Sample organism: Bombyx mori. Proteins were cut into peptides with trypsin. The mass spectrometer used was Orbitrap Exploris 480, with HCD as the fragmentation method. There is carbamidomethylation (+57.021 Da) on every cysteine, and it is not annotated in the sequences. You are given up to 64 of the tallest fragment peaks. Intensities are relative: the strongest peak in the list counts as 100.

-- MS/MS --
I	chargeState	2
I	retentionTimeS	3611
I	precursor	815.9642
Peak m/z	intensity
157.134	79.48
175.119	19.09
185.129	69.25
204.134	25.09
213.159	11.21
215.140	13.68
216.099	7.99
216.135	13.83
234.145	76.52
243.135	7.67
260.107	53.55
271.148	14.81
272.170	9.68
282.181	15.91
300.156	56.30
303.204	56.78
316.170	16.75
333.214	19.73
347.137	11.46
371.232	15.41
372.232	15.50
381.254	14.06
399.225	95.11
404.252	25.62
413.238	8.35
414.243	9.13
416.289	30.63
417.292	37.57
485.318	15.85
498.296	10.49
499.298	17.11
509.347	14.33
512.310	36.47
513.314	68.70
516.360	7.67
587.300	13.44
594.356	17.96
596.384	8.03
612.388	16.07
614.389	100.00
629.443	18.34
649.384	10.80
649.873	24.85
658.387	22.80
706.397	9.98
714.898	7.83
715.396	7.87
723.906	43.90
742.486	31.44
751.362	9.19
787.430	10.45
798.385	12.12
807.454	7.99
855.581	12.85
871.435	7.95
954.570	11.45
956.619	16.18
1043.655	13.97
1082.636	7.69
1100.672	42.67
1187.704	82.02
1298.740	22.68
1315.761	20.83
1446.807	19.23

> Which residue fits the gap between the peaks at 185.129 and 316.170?
For a gap of 131.041, the match is methionine (M), with residue mass 131.040.

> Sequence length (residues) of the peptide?
Peptide length = 16 residues.

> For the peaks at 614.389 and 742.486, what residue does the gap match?
The gap amounts to 128.097; the matching residue is lysine (K) at residue mass 128.095.

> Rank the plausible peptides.
AIMQSGSTLKPIAVSK
Confidence: 0.99

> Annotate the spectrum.
157.134 -> a2 | 185.129 -> b2 | 215.140 -> internal TL | 216.099 -> internal QS | 216.135 -> y2-H2O | 234.145 -> y2 | 260.107 -> internal MQ | 282.181 -> internal PIA | 316.170 -> b3 | 333.214 -> y3 | 371.232 -> internal IAVS | 381.254 -> internal PIAV | 404.252 -> y4 | 594.356 -> y12^2 | 596.384 -> y6-H2O | 614.389 -> y6 | 649.384 -> y13-H2O^2 | 658.387 -> y13^2 | 714.898 -> y14-H2O^2 | 715.396 -> y14-NH3^2 | 723.906 -> y14^2 | 742.486 -> y7 | 807.454 -> precursor-NH3^2 | 871.435 -> b9-H2O | 956.619 -> y9 | 1043.655 -> y10 | 1100.672 -> y11 | 1187.704 -> y12 | 1315.761 -> y13 | 1446.807 -> y14

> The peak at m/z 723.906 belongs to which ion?
Peak at m/z 723.906, assigned y14^2: the last 14 residues (MQSGSTLKPIAVSK), charge 2+.

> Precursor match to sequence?
The computed m/z is 815.9635; the error is therefore +0.9 ppm.